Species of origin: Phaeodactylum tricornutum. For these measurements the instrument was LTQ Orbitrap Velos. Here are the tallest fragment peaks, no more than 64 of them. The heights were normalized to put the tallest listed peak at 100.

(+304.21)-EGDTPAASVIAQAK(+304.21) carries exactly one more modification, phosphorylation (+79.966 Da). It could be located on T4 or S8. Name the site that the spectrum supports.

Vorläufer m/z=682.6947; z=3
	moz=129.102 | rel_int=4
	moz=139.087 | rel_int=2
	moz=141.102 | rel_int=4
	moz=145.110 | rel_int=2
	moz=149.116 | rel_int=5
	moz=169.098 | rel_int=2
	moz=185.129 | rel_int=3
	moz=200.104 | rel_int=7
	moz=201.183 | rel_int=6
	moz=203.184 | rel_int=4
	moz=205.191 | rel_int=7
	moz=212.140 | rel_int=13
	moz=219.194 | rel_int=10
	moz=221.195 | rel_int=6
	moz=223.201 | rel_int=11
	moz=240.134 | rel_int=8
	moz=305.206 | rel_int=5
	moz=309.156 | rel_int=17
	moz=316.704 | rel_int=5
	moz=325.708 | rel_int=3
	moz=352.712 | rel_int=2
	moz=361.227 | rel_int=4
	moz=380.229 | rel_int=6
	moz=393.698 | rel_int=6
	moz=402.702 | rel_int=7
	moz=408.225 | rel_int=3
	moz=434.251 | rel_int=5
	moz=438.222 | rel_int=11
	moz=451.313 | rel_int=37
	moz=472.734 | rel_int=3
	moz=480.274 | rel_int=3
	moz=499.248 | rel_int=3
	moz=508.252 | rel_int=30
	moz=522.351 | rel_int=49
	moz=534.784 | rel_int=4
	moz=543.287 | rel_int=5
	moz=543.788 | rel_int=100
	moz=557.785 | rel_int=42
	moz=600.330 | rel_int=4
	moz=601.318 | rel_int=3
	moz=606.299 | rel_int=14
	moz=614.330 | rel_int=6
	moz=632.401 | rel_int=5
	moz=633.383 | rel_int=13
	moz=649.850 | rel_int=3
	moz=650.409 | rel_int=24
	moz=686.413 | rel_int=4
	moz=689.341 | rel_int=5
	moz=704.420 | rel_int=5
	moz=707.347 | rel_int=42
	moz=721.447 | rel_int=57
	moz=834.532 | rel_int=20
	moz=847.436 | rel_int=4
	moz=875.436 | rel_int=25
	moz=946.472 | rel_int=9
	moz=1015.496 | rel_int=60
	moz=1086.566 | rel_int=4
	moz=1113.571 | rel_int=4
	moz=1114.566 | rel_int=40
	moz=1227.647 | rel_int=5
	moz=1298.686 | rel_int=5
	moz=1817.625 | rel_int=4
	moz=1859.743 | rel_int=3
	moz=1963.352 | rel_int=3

The residue carrying it is S8: (+304.21)-EGDTPAAS(+79.97)VIAQAK(+304.21). b4 at 707.347, b6 at 875.436 and b7 at 946.472 can be explained by S8 but not by T4.

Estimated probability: 99%
Peak identities:
141.102	PA-CO internal
169.098	PA internal
185.129	IA internal
200.104	AQ internal
240.134	PAA internal
305.206	intact tag
325.708	y3++
352.712	y4-NH3++
361.227	y4++
434.251	b1
451.313	y1
522.351	y2
606.299	b3
632.401	y3-H2O
633.383	y3-NH3
650.409	y3
689.341	b4-H2O
704.420	y4-NH3
707.347	b4
721.447	y4
834.532	y5
847.436	a6
875.436	b6
946.472	b7
1015.496	b8-H3PO4
1114.566	b9-H3PO4
1227.647	b10-H3PO4
1298.686	b11-H3PO4